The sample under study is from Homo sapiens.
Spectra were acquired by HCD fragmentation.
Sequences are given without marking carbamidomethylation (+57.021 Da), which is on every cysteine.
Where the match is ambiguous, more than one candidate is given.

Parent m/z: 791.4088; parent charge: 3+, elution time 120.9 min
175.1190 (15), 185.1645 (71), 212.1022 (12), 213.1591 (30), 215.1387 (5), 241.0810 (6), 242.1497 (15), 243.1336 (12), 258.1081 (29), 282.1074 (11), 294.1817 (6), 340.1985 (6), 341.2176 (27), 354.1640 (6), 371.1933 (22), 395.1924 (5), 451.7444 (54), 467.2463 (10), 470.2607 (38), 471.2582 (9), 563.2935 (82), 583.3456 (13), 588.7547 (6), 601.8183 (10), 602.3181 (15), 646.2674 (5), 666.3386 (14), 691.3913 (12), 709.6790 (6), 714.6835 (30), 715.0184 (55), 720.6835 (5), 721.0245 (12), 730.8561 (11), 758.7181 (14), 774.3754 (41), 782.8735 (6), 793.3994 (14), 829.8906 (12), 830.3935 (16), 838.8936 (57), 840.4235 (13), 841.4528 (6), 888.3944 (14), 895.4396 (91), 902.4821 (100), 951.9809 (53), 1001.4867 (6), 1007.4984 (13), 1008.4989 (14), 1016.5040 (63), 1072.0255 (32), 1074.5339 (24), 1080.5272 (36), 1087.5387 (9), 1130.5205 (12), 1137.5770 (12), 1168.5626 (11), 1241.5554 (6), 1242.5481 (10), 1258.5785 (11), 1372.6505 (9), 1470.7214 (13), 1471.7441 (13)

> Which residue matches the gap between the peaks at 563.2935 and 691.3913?
Gap of 128.0978 observed, consistent with residue mass 128.0950 for lysine (K).

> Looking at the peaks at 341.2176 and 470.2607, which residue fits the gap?
The spacing of 129.0431 matches glutamate (E), whose residue mass is 129.0426.

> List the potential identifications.
VLQEILESEEKGDPNKPSGFR (very high, 99%)

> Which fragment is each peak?
175.1190 [y1] | 185.1645 [a2] | 212.1022 [int(PN)] | 213.1591 [b2] | 215.1387 [int(EI-CO)] | 242.1497 [int(LQ)] | 243.1336 [int(EI)] | 258.1081 [int(QE)] | 340.1985 [int(PNK)] | 341.2176 [b3] | 371.1933 [int(LQE)] | 451.7444 [y8++] | 470.2607 [b4] | 563.2935 [y5] | 583.3456 [b5] | 601.8183 [y11++] | 602.3181 [y11++ M+1] | 666.3386 [y12++] | 691.3913 [y6] | 730.8561 [y13++] | 774.3754 [y14++] | 829.8906 [y15-H2O++] | 830.3935 [y15-NH3++] | 838.8936 [y15++] | 895.4396 [y16++] | 902.4821 [y8] | 951.9809 [y17++] | 1007.4984 [y18-H2O++] | 1016.5040 [y18++] | 1072.0255 [y19-NH3++] | 1074.5339 [y10] | 1080.5272 [y19++] | 1470.7214 [b13]

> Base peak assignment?
The ion y8 accounts for m/z 902.4821: the last 8 residues (PNKPSGFR), charge 1+.